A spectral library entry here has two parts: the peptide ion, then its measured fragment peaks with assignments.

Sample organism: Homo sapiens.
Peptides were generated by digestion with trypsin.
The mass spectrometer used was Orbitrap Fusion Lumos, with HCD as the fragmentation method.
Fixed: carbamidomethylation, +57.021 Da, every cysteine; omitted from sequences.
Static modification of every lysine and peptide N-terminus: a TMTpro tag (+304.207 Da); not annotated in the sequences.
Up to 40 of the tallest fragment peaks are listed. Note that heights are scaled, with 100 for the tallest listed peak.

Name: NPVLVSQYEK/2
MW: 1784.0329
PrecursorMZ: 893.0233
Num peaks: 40
175.119 2
178.406 100
178.413 27
178.416 4
219.360 2
219.409 2
230.170 4
230.287 2
305.215 2 tag ion
365.811 2
381.288 2
391.262 2 a1
419.258 16 b1
451.321 7 y1
516.311 2 b2
577.293 2
580.363 6 y2
615.380 7 b3
728.464 9 b4
743.427 6 y3
807.928 2
827.531 7 b5
854.459 2 y4-NH3
884.514 2 precursor-NH3 2+
914.562 3 b6
929.587 4
958.518 10 y5
1057.583 6 y6
1141.628 2
1170.670 5 y7
1366.788 9 y9
1623.915 3
1624.896 5
1625.763 3
1626.927 2
1627.907 2
1628.914 3
1629.779 3
1629.932 3
1736.141 2
Chance of being right: 99%

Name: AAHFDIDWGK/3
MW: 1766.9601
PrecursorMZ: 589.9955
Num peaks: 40
110.071 23 imm(H)
120.081 33 imm(F)
159.092 7 imm(W)
178.409 27
230.170 7
263.103 5 FD internal
278.680 11
292.678 42 b3 2+
305.215 7 tag ion
339.201 5 y3-NH3 2+
366.212 9 b4 2+
376.252 13 b1
423.726 100 b5 2+
447.289 50 b2
451.267 9
451.321 27 y1
466.270 8
508.342 55 y2
522.358 8
533.807 8
537.781 28 b7 2+
556.353 8 a3
574.389 5
577.327 13
584.348 24 b3
623.406 7
687.473 5
694.421 26 y3
724.396 16
763.464 4
809.448 20 y4
846.444 6 b5
871.464 6
872.467 8
922.532 5 y5
1018.552 6
1023.567 4
1024.570 5
1037.559 5 y6
1074.555 5 b7
Chance of being right: 99%